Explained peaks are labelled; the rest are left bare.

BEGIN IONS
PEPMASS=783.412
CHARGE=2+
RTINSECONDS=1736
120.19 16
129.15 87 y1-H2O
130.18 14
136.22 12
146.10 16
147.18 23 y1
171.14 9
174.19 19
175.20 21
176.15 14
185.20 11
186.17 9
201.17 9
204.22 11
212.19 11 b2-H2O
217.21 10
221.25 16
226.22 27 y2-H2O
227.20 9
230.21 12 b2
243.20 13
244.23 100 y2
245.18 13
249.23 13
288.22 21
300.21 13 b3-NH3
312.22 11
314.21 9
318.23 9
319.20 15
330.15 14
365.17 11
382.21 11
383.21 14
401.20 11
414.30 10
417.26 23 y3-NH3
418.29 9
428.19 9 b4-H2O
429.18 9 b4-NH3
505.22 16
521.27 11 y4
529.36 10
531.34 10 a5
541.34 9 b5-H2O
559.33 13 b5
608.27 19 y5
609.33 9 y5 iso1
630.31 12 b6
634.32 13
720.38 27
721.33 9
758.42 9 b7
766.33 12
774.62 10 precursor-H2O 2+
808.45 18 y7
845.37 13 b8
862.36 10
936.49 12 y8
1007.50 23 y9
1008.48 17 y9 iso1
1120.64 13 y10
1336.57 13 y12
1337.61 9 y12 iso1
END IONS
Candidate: KTSELAQSLSSW[+3.9949]PK - 90%
Mods: oxidation to kynurenine on W12; Theoretical neutral mass: 1564.8097 Da; Bonds covered: 10 of 13; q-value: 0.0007; Protein's organism: Escherichia coli

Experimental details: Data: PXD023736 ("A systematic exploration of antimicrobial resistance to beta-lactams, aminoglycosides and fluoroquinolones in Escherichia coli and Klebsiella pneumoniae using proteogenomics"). The material is from Escherichia coli. Sample conditions: material: cell pellet; medium: Mueller-Hinton II broth; time: overnight culture. Proteolysis: trypsin. Instrument used: Orbitrap Fusion Lumos. Fragmentation used: HCD. Expect fragment mass errors of up to 0.5 m/z.